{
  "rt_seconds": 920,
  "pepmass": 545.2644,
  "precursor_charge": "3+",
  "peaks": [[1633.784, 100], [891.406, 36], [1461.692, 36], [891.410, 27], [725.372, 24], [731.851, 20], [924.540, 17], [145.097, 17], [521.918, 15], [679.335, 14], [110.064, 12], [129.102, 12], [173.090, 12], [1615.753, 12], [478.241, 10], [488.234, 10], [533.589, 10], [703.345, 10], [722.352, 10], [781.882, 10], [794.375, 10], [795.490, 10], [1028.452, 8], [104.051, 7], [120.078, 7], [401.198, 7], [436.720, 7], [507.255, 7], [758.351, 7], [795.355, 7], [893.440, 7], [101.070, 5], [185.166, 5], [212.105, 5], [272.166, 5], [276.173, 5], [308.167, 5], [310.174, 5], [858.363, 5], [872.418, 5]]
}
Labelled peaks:
679.335 → y5
891.406 → y7
1028.452 → y8
1461.692 → y12
781.882 → y13++
173.090 → b2
478.241 → b9++
722.352 → y12-H2O++
212.105 → b3-H2O
725.372 → b7-H2O
145.097 → a2
1633.784 → precursor
104.051 → immonium M
Candidate: ATGTFKHPDEMFRP
Certainty: 0.90
Mods: none
Formula: C73H108N20O21S
Precursor error: -0.3 ppm
Share of listed intensity explained: 53%
Bond coverage: 5 of 13
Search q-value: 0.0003
Neutral mass: 1632.771 Da
Order taken from the database: G3-K6, P8-D9, E10-P14

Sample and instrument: Conditions of this sample: organism: Schwanniomyces etchellsii; strain: CECT 11406; material: yeast cells. Digestion enzyme: trypsin. Instrument used: TripleTOF 6600+.